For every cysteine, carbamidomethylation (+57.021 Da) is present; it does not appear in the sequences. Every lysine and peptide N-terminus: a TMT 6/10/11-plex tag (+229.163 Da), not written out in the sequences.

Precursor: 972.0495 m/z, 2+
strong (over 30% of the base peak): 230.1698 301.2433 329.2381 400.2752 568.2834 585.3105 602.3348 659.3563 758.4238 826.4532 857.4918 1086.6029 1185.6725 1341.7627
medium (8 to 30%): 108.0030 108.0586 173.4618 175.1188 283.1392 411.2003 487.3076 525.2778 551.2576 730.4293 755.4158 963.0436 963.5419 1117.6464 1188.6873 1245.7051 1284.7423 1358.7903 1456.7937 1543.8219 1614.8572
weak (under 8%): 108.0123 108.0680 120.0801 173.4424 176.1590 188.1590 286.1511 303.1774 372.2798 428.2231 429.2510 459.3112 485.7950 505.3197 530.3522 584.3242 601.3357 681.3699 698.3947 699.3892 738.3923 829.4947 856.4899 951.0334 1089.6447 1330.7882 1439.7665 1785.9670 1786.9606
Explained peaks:
ion	m/z
y1	175.1188
y2	303.1774
y5	585.3105
y6	698.3947
y7	755.4158
y8	826.4532
y10	1086.6029
y11	1185.6725
y12	1284.7423
y13	1341.7627
y14	1456.7937
y15	1543.8219
y16	1614.8572
b1	329.2381
b2	400.2752
b3	487.3076
b4	602.3348
b5	659.3563
b6	758.4238
b7	857.4918
b9	1117.6464
b10	1188.6873
b11	1245.7051
b12	1358.7903
y2-NH3	286.1511
y5-NH3	568.2834
y6-NH3	681.3699
y7-NH3	738.3923
y14-NH3	1439.7665
b4-H2O	584.3242
a1	301.2433
a2	372.2798
a3	459.3112
a6	730.4293
a7	829.4947
a9	1089.6447
a12	1330.7882
parent-H2O²⁺	963.0436
parent-NH3²⁺	963.5419
internal PGQ	283.1392
internal PGQQ	411.2003
imm. F	120.0801
tag ion	230.1698
Call: VASDGVVLFAGLPGQQR
Match probability: 0.99
Not ruled out: none
Modified residues: only the fixed ones | Precursor mass error: +0.3 ppm | Explained intensity: 90% | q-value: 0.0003 | From protein: Probable pectin methylesterase CGR2 (CGR2, Q9M2Y6) | Location: 183-199 | Organism: Arabidopsis thaliana | Precursor neutral mass: 1942.084 Da

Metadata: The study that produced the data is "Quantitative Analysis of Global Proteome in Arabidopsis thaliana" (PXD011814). The sample was prepared from Arabidopsis thaliana. The sample: material: seedling. The digesting enzyme was trypsin. MS/MS on Q Exactive, fragmentation by HCD.